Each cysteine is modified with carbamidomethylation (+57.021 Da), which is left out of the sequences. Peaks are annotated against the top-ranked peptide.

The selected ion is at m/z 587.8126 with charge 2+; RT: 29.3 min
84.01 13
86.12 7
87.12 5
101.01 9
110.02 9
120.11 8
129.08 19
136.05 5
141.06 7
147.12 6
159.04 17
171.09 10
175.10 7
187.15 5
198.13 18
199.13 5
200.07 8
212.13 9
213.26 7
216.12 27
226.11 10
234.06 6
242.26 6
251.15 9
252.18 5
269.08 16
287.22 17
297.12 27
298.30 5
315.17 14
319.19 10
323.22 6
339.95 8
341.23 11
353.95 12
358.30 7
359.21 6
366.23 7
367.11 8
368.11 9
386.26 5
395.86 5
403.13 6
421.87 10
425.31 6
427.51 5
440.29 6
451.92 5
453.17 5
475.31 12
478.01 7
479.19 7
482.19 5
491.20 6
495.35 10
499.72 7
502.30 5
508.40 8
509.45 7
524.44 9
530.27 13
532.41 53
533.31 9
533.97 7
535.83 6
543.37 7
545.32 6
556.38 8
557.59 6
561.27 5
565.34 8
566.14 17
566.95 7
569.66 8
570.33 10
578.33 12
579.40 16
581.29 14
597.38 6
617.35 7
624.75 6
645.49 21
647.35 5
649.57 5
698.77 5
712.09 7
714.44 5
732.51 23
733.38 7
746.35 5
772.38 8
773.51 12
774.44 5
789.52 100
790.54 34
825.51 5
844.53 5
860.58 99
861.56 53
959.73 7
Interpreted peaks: y1 +R at 175.10; y3 +GS at 319.19; y5 +GV at 475.31; y6 +G at 532.41; y7 +L at 645.49; y8 +S at 732.51; y8^2+ at 367.11; y9 +G at 789.52; y10 +A at 860.58; y11 +V at 959.73; b2 +GA at 129.08; b3 +S at 216.12; b4 +V at 315.17; b5 +A at 386.26; b7 +GS at 530.27; y8-H2O at 714.44; b3-H2O at 198.13; b4-H2O at 297.12; b6-H2O at 425.31; a2 at 101.01; a4 at 287.22; a5 at 358.30; imm. L/I at 86.12; y6 isotope at 533.31; y8 isotope at 733.38; y9 isotope at 790.54; y10 isotope at 861.56
Putative peptide: GASVAGSLGGVGSR - 0.99
Mods: none
Calculated monoisotopic mass: 1173.6102 Da
Explained intensity: 52%
Protein match: Uncharacterized protein (TGME49_289540, S8EZZ7)
Location: 885-898
Protein's organism: Toxoplasma gondii
Neutral mass: 1173.611 Da
Residues whose order the peaks leave open: G1-A2, G10-V11, G12-S13

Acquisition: The sample material stems from Toxoplasma gondii. Digest: trypsin. Instrument | Orbitrap Eclipse. MS2 resolution: low (0.5 m/z tolerance).